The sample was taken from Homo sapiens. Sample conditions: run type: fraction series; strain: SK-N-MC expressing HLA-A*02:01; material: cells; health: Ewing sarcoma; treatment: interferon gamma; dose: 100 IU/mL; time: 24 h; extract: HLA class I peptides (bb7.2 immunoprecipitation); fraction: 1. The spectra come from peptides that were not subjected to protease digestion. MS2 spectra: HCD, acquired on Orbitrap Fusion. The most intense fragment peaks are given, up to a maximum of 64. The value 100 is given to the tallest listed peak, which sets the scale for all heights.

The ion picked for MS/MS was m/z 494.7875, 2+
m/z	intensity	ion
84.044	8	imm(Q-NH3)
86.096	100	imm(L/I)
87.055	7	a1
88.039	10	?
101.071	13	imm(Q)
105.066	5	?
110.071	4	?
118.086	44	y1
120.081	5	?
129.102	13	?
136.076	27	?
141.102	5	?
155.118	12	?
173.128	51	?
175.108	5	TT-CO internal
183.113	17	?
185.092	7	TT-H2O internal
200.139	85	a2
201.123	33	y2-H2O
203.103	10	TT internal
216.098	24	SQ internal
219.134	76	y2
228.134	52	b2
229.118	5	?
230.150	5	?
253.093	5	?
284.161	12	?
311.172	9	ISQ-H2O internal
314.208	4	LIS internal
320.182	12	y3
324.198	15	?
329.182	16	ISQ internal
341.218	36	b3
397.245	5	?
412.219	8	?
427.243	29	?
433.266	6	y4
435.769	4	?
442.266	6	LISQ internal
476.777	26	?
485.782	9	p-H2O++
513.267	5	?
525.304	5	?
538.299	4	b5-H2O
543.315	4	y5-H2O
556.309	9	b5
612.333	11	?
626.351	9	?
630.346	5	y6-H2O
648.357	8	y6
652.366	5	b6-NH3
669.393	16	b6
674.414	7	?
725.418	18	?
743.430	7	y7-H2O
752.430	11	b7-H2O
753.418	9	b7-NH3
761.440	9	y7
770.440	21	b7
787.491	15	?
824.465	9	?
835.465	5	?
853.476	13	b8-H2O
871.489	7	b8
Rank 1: NLISQLTTV
Estimated confidence: 99%
Molecular formula: C43H77N11O15 | Calculated monoisotopic mass: 987.5601 Da | Error: +0.4 ppm | Share of listed intensity explained: 67% | Species: Homo sapiens